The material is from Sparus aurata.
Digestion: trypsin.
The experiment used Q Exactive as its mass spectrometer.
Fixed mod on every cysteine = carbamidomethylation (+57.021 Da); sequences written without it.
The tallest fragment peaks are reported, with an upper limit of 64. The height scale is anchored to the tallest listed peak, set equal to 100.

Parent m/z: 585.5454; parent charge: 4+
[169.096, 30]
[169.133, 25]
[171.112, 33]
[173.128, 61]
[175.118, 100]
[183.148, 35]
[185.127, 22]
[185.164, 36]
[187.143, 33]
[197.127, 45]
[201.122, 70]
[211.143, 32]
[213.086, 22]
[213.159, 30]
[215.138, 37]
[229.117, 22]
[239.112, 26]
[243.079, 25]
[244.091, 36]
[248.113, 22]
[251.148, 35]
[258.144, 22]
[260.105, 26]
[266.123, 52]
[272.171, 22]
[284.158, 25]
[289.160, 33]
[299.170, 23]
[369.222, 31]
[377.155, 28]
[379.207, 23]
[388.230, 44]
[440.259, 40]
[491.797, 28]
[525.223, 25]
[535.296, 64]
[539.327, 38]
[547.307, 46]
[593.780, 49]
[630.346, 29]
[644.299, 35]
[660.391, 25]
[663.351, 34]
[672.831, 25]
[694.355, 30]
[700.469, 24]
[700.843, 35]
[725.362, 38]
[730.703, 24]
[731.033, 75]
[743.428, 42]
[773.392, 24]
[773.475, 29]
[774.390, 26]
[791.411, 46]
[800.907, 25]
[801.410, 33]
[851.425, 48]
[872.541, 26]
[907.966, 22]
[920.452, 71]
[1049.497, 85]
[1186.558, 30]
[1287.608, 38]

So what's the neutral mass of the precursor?
2338.152 Da [(m/z − 1.00728) × 4].

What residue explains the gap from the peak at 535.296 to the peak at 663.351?
That is a gap of 128.055, so it matches glutamine (Q) (residue mass 128.059).

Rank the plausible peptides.
MQGAHLTSIITHEEQQFVNR
Assignment confidence: very high
Could also be: none close

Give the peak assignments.
175.118 [y(1)] | 289.160 [y(2)] | 388.230 [y(3)] | 535.296 [y(4)] | 663.351 [y(5)] | 791.411 [y(6)] | 920.452 [y(7)] | 1049.497 [y(8)] | 1186.558 [y(9)] | 593.780 [y(9)++] | 1287.608 [y(10)] | 644.299 [y(10)++] | 700.843 [y(11)++] | 800.907 [y(13)++] | 851.425 [y(14)++] | 907.966 [y(15)++] | 260.105 [b(2)] | 525.223 [b(5)] | 774.390 [y(6)-NH3] | 243.079 [b(2)-NH3] | 266.123 [int. GAH] | 379.207 [int. GAHL] | 801.410 [y(13)++ isotope]

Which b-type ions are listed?
b2 and b5.

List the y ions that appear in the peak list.
y1, y2, y3, y4, y5, y6, y7, y8, y9, y10, y11, y13, y14 and y15.